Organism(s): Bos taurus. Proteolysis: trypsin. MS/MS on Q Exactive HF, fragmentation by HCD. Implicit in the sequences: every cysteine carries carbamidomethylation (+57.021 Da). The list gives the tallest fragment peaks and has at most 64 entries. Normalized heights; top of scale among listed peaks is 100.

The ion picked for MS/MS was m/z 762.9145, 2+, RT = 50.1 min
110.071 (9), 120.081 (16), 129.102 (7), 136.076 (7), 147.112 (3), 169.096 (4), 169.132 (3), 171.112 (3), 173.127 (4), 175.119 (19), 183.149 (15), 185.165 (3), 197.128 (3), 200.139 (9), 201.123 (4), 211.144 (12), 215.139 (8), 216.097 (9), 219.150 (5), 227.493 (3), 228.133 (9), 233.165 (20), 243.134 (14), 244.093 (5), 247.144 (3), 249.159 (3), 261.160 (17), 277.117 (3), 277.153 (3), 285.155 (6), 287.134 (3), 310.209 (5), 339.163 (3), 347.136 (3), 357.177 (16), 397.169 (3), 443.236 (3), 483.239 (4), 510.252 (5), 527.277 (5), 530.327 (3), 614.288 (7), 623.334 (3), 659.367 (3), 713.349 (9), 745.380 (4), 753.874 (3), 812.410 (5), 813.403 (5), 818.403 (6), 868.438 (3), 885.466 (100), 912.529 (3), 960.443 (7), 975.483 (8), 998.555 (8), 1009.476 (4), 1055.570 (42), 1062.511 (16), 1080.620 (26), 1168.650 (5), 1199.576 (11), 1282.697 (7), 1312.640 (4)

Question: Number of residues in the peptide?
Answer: 13 residues in total.

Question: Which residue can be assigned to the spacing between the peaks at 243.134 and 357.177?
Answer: Taking the difference yields 114.043, in agreement with asparagine (N), residue mass 114.043.

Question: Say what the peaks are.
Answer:
mz,ion
171.11,internal-LG
175.12,y1
183.15,internal-IP-CO
200.14,internal-NL-CO
211.14,internal-IP
215.14,a2
216.10,internal-EN-CO
228.13,internal-NL
243.13,b2
244.09,internal-EN
285.16,internal-NLG
339.16,b3-H2O
357.18,b3
443.24,y7++
510.25,b5-NH3
527.28,b5
530.33,y4
623.33,b6-NH3
659.37,y5
868.44,y7-NH3
885.47,y7
998.56,y8
1055.57,y9
1168.65,y10
1282.70,y11

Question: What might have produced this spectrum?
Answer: LENLGIPEEELLR (very high, 99%)

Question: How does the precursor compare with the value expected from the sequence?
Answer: By calculation the m/z is 762.9170, which means an error of -3.3 ppm.

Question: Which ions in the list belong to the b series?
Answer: b2, b3 and b5.

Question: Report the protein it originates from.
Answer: Protein Dr1 (DR1, Q2KJ19), residues 108 to 120.